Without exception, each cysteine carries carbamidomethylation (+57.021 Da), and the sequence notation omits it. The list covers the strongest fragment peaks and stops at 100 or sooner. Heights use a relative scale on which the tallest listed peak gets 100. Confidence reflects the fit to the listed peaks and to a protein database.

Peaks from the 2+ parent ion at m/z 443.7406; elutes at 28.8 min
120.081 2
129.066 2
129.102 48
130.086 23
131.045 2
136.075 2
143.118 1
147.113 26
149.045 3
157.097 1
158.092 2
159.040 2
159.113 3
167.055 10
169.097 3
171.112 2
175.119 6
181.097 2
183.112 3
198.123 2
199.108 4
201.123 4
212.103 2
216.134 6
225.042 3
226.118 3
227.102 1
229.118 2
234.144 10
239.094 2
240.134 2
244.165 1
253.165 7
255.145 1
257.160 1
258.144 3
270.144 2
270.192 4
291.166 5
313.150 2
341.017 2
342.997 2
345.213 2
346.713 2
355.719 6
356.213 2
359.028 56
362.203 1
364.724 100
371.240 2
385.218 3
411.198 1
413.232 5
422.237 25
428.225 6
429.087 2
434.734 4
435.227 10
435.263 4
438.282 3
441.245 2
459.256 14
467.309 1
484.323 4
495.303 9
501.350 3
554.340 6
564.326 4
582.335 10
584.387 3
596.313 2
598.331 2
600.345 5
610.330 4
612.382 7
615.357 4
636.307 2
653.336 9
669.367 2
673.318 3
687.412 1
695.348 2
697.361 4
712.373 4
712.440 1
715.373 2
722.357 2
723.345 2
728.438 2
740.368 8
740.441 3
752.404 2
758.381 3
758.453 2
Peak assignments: y1 at 147.113, y2 at 234.144, y3 at 291.166, y4 at 362.203, y5 at 459.256, y6 at 615.357, y7 at 728.438, y7^2 at 364.724, b1 at 159.040, b3 at 428.225, b5 at 596.313, b6 at 653.336, b7 at 740.368, y1-18 at 129.102, y1-17 at 130.086, y2-18 at 216.134, y5-18 at 441.245, y6-17 at 598.331, y7-18^2 at 355.719, y7-17^2 at 356.213, b3-17 at 411.198, b6-17 at 636.307, b7-18 at 722.357, b7-17 at 723.345, a1 at 131.045, a7 at 712.373, p-18^2 at 434.734, p-17^2 at 435.227, int AG at 129.066, int PA at 169.097, int PAG at 226.118, int LR at 270.192, int PAGS at 313.150, int LRPA at 438.282
Putative peptide: (carb)-DLRPAGSK (prob. 0.90)
Theoretical neutral mass: 885.4668 Da | Error: -0.2 ppm | Intensity explained: 55% | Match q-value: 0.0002 | Protein: Very-long-chain enoyl-CoA reductase (TECR, Q9NZ01) | Location: 217-224 | Neutral mass: 885.467 Da

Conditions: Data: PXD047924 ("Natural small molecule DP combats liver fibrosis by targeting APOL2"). The material is from Homo sapiens. Experimental condition: strain: LX-2; material: hepatic stellate cells (live-cell labeling); comparison: 20 µM DP-PT probe versus 20 µM DP-PT probe plus 100 µM DP. Proteins were cut into peptides with trypsin. Fragmentation: HCD; instrument: Q Exactive.